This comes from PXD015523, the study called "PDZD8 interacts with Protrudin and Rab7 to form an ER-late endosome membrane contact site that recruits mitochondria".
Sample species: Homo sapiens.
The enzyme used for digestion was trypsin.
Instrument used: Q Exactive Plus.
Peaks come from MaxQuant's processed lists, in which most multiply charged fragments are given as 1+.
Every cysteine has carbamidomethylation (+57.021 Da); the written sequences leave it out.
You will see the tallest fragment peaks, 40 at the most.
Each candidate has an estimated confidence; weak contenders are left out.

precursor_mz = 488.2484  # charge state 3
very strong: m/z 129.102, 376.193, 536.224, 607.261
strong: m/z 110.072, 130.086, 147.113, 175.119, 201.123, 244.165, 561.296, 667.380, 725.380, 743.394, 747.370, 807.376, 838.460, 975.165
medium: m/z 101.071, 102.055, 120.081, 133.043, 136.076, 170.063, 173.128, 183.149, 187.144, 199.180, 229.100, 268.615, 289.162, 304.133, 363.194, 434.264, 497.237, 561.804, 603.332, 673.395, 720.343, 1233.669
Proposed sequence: TKDTPLSLACSGGR (0.99)
Chemical formula: C59H103N19O22S
Calculated mass: 1461.7246 Da
Precursor error: -0.8 ppm
Intensity explained: 52%
Bond coverage: 7 of 13
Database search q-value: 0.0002
Neutral mass: 1461.723 Da
Identified fragments: 175.119 y1 | 289.162 y3 | 376.193 y4 | 536.224 y5 | 268.615 y5^2+ | 607.261 y6 | 304.133 y6^2+ | 720.343 y7 | 807.376 y8 | 743.394 b7 | 725.380 b7-H2O | 363.194 b7-H2O^2+ | 838.460 b8-H2O | 173.128 LS-CO internal | 201.123 LS internal | 133.043 immonium C(cam)